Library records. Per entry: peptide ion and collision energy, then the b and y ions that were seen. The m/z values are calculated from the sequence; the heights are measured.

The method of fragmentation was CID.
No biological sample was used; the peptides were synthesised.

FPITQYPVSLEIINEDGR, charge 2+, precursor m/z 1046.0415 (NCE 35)
```
347.167 1.0 = y3
358.213 1.4 = b3
459.260 1.7 = b4
476.210 1.7 = y4
573.293 0.9 = y10 2+
587.319 4.7 = b5
590.253 7.9 = y5
671.354 0.6 = y12 2+
703.337 8.4 = y6
750.382 15.6 = b6
752.886 2.2 = y13 2+
816.421 7.9 = y7
816.915 7.9 = y14 2+
847.435 0.5 = b7
867.439 1.8 = y15 2+
923.981 0.9 = y16 2+
945.464 10.2 = y8
946.503 8.6 = b8
972.507 5.4 = y17 2+
1033.535 1.1 = b9
1058.548 5.0 = y9
1145.580 13.8 = y10
1146.619 8.0 = b10
1244.648 3.2 = y11
1275.662 3.1 = b11
1341.701 100.0 = y12
1388.746 3.0 = b12
1501.830 4.0 = b13
1504.764 31.2 = y13
1615.873 3.4 = b14
1632.823 5.7 = y14
1733.870 11.5 = y15
1744.916 1.2 = b15
1846.954 2.0 = y16
1859.943 3.2 = b16
1916.964 0.3 = b17
```

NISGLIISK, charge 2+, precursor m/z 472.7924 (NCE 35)
```
147.113 0.2 = y1
228.134 27.9 = b2
230.660 0.1 = y4 2+
234.145 1.5 = y2
287.202 0.2 = y5 2+
315.166 2.4 = b3
347.229 1.7 = y3
359.229 0.2 = y7 2+
372.188 0.4 = b4
415.771 2.0 = y8 2+
460.313 2.0 = y4
485.272 0.9 = b5
573.397 0.8 = y5
598.356 1.3 = b6
630.419 8.3 = y6
711.440 1.5 = b7
717.451 100.0 = y7
798.472 0.5 = b8
830.535 0.2 = y8
```

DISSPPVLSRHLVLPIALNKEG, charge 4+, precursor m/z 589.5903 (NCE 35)
```
167.092 0.1 = y3 2+
205.082 0.8 = y2
224.114 0.2 = y4 2+
229.118 45.8 = b2
280.656 10.4 = y5 2+
316.150 16.1 = b3
316.174 16.1 = y6 2+
333.177 2.8 = y3
397.216 3.1 = b11 3+
403.182 2.4 = b4
421.243 38.3 = y8 2+
434.910 1.3 = b12 3+
435.263 1.3 = y12 3+
447.220 38.7 = y4
467.933 3.1 = b13 3+
477.785 14.6 = y9 2+
487.296 5.0 = y13 3+
500.235 23.7 = b5
505.628 6.7 = b14 3+
516.307 5.0 = y14 3+
527.319 3.9 = y10 2+
537.979 41.1 = b15 3+
554.002 8.5 = y15 3+
560.304 49.5 = y5
575.673 25.6 = b16 3+
587.024 0.1 = y16 3+
595.320 0.8 = b11 2+
597.288 0.7 = b6
599.352 15.6 = b17 3+
619.375 2.2 = y17 3+
631.341 64.2 = y6
651.726 100.0 = y18 3+
651.862 100.0 = b12 2+
652.390 100.0 = y12 2+
696.356 3.2 = b7
701.396 12.0 = b13 2+
730.441 3.5 = y13 2+
744.425 6.9 = y7
747.442 1.4 = y21 3+
757.938 61.3 = b14 2+
760.774 19.3 = b21 3+
773.957 1.4 = y14 2+
806.464 6.6 = b15 2+
830.499 1.5 = y15 2+
841.478 21.3 = y8
863.007 59.4 = b16 2+
896.472 0.1 = b9
898.525 68.9 = b17 2+
928.559 2.3 = y17 2+
954.562 3.8 = y9
977.086 2.2 = y18 2+
1012.089 0.6 = b19 2+
1053.630 1.1 = y10
1064.118 0.3 = y20 2+
1166.714 0.1 = y11
1302.716 0.1 = b12
1401.785 0.1 = b13
```